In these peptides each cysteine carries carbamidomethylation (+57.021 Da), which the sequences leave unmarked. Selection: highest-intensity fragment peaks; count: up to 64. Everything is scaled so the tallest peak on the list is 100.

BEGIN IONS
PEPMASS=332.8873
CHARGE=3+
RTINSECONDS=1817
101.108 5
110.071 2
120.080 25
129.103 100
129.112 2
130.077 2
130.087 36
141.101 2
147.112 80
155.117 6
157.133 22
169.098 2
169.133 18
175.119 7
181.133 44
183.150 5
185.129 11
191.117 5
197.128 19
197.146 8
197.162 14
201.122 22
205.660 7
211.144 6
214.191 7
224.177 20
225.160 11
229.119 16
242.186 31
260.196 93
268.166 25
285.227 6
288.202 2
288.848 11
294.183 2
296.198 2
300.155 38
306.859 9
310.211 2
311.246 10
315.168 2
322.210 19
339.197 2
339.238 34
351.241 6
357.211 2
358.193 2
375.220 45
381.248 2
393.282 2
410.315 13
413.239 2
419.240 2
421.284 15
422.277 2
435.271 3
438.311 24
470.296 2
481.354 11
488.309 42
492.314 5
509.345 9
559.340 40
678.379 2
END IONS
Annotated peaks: 101.11 a1, 129.10 y1-H2O, 130.09 y1-NH3, 147.11 y1, 157.13 int. AL-CO, 169.13 int. PV-CO, 185.13 int. AL, 197.13 int. PV, 201.12 int. LD-CO, 211.14 b4-NH3^2+, 214.19 a2, 224.18 b2-H2O, 225.16 b2-NH3, 229.12 int. LD, 242.19 b2, 260.20 y2, 268.17 int. PVA, 300.16 int. ALD, 310.21 int. IPV, 311.25 a3, 322.21 b3-NH3, 339.24 b3, 357.21 y3-H2O, 358.19 y3-NH3, 375.22 y3, 381.25 int. IPVA, 410.32 a4, 413.24 int. ALDL, 421.28 b4-NH3, 438.31 b4, 470.30 y4-H2O, 488.31 y4, 492.31 b5-NH3, 509.35 b5, 559.34 y5
Best match: KIPVALDLK
Conf.: 99%
Close rivals: none
Modified residues: none
Elemental formula: C47H85N11O12
Mass error: +2.2 ppm
Intensity explained: 81%
Cleavages seen: 7 of 8
Order not fixed by the main ion series: K1-I2

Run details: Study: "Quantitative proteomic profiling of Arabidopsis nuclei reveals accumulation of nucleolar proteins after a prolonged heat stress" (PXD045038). The specimen is from Arabidopsis thaliana. The study asks how heat stress changes the nuclear proteome of Arabidopsis seedlings. Nuclei were isolated from 15-day-old Col-0 seedlings at 22 °C, after 37 °C for 4 h or 24 h, and after 24 h recovery at 22 °C, with three biological replicates each, and analysed by label-free quantification. Experimental condition: strain: Col-0; material: seedling nuclei; time: 15-day-old seedlings; medium: MS medium with 1% sucrose; extract: nuclear protein extract. The peptides result from digestion with trypsin. Instrument for these spectra: Q Exactive Plus.